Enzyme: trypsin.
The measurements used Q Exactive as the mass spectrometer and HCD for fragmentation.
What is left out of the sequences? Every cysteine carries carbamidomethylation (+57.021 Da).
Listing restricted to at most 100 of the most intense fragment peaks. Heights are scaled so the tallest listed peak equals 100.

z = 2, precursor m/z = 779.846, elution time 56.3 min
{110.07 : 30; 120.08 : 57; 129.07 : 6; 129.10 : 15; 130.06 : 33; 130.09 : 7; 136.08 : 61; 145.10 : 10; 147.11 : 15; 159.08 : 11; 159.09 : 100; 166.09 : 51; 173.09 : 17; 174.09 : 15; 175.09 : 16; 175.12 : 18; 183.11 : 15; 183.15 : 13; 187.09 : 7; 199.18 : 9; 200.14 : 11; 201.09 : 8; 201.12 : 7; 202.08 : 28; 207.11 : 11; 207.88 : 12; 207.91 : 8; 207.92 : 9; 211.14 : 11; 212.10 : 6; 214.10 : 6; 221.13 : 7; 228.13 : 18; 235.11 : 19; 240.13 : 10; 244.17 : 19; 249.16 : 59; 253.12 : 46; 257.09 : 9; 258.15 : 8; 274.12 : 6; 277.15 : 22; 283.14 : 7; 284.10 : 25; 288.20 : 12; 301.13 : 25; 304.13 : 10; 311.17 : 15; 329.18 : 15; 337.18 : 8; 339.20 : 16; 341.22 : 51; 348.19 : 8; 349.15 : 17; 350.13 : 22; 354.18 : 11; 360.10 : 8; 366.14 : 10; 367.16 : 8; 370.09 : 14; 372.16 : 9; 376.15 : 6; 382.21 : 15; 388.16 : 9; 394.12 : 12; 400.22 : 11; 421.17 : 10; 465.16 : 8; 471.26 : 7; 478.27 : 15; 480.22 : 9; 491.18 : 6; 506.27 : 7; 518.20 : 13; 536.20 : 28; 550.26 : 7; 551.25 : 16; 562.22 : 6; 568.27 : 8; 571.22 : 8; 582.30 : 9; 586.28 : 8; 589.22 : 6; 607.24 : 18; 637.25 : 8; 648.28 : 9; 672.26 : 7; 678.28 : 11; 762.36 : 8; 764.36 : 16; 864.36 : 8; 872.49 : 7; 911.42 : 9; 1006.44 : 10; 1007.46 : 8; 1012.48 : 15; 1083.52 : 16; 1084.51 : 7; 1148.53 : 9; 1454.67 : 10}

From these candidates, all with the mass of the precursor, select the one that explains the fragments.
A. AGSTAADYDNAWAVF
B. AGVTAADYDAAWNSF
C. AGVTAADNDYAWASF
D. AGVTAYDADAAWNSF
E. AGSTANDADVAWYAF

B (AGVTAADYDAAWNSF). b and y ions matched to peaks: 2 for A, 11 for B, 8 for C, 9 for D and 2 for E.

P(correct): 0.99
Peak annotations:
ion	m/z
F immonium	120.08
b2	129.07
Y immonium	136.08
W immonium	159.09
y1	166.09
a3	200.14
b3	228.13
y2-H2O	235.11
y2	253.12
b4-H2O	311.17
b4	329.18
y3-H2O	349.15
y3-NH3	350.13
y3	367.16
int(AWN)	372.16
b5-H2O	382.21
int(WNS)	388.16
int(DYD)	394.12
b5	400.22
int(AADY)	421.17
int(ADYD)	465.16
b6	471.26
y4-NH3	536.20
b7-H2O	568.27
b7	586.28
y6-NH3	678.28
b9	864.36
b11	1006.44